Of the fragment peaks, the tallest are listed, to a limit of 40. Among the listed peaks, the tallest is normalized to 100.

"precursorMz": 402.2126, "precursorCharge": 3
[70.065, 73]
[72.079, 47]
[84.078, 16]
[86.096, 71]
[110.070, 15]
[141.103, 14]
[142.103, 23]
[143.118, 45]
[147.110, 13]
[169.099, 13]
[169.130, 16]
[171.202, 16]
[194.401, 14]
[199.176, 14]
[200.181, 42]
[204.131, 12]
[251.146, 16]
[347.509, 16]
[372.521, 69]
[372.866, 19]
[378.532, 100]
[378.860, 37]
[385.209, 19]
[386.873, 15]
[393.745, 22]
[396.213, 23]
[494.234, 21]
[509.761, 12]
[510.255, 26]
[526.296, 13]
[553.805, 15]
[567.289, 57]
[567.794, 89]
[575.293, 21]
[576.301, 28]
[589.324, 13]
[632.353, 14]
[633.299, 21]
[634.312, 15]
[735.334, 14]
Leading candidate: APELHMEIHK (0.90)
Elemental formula: C53H85N15O15S; Monoisotopic mass: 1203.6070 Da; Error: +7.4 ppm; Explained intensity: 38%; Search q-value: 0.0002; Protein: Mitochondrial import receptor subunit TOM20 (L484_001647, W9SL37); Protein positions: 133-142
Annotation:
[70.065, 73] (immonium P)
[72.079, 47] (unknown)
[84.078, 16] (unknown)
[86.096, 71] (immonium L/I)
[110.070, 15] (immonium H)
[141.103, 14] (a2)
[142.103, 23] (unknown)
[143.118, 45] (unknown)
[147.110, 13] (y1)
[169.099, 13] (b2)
[169.130, 16] (unknown)
[171.202, 16] (unknown)
[194.401, 14] (unknown)
[199.176, 14] (unknown)
[200.181, 42] (unknown)
[204.131, 12] (unknown)
[251.146, 16] (unknown)
[347.509, 16] (unknown)
[372.521, 69] (unknown)
[372.866, 19] (unknown)
[378.532, 100] (y9^3+)
[378.860, 37] (unknown)
[385.209, 19] (unknown)
[386.873, 15] (unknown)
[393.745, 22] (unknown)
[396.213, 23] (prec-H2O^3+)
[494.234, 21] (unknown)
[509.761, 12] (y8-H2O^2+)
[510.255, 26] (y8-NH3^2+)
[526.296, 13] (y4)
[553.805, 15] (unknown)
[567.289, 57] (y9^2+)
[567.794, 89] (unknown)
[575.293, 21] (unknown)
[576.301, 28] (unknown)
[589.324, 13] (unknown)
[632.353, 14] (unknown)
[633.299, 21] (unknown)
[634.312, 15] (unknown)
[735.334, 14] (unknown)

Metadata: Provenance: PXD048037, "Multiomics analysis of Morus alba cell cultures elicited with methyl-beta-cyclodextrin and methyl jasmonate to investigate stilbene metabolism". Origin (species): Morus alba. Protease for the digest: trypsin. The peptide ions were fragmented by CID; the mass spectrometer was 6550 iFunnel Q-TOF LC/MS.